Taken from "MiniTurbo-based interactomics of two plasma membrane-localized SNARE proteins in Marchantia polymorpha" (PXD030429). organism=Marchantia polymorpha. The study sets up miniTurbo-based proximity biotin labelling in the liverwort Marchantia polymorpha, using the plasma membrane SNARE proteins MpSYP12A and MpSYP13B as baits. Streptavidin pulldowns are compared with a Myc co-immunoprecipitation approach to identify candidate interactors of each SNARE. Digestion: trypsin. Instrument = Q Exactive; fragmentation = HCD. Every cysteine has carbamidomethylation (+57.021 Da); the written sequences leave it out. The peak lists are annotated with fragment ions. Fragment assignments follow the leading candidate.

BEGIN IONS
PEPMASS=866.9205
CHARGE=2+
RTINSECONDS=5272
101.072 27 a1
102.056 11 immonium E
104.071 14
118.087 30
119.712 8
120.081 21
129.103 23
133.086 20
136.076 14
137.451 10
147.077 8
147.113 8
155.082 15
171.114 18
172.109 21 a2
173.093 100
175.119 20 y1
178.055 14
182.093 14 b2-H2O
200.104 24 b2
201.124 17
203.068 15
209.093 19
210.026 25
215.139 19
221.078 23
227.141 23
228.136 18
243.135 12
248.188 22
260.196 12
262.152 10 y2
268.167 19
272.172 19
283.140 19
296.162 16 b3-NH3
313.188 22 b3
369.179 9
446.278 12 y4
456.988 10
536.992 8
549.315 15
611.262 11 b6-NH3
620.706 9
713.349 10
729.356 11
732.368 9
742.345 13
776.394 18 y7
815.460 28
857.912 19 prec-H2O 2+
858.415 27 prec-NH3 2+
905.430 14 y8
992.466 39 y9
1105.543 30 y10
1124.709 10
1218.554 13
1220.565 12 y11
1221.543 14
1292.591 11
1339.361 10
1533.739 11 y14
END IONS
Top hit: QAIEADLSETNDALSR (0.99)
Calculated mass: 1731.8275 Da; Error: -0.6 ppm; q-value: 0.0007; Observed mass: 1731.826 Da; Cleavage: one end was not made by the enzyme